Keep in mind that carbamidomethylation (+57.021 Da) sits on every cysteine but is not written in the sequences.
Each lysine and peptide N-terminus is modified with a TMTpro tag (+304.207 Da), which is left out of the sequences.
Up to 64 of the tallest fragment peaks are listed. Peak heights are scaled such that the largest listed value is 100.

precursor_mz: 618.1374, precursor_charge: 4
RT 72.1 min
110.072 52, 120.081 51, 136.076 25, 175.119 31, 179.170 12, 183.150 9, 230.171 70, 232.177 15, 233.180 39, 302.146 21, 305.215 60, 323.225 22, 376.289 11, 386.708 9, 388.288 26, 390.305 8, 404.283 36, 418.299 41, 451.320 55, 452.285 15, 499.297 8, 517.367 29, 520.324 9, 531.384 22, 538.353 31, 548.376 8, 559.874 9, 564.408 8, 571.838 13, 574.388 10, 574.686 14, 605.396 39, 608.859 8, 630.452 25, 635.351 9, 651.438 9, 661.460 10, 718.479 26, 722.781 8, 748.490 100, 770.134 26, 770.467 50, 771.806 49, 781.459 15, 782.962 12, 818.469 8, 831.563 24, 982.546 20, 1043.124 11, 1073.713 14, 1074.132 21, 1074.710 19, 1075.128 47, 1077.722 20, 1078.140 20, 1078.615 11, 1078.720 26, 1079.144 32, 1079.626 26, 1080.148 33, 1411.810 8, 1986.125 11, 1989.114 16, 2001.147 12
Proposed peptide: FKEEFKPLSK
Reliability: 99%
Monoisotopic mass: 2468.5149 Da; Share of listed intensity explained: 23%; Cleavages seen: 6 of 9; Species: Homo sapiens; Measured neutral mass: 2468.520 Da; Residues whose order the peaks leave open: K2-E4, F5-K6
Fragment assignments: y4 at 748.490 | tag ion at 305.215 | y1 at 451.320 | immonium F at 120.081 | y2 at 538.353 | b1 at 452.285 | b6^3 at 574.686 | b4^2 at 571.838 | y3 at 651.438

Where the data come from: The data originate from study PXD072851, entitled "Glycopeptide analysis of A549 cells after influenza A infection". Cells lysed in strong lysis buffer, trypsin digestion, TMT labelling, glycopeptide enrichment with phenylboronic acid beads (glyco proteome), off-line pre-fractionation, nano-LC-MS/MS on Orbitrap (Q Exactive Plus / Exploris 480). Recorded for this sample: organism: Homo sapiens; influenza A virus; strain: A549; material: cells; fraction: F14. The peptides result from digestion with trypsin. Method used for fragmentation: HCD.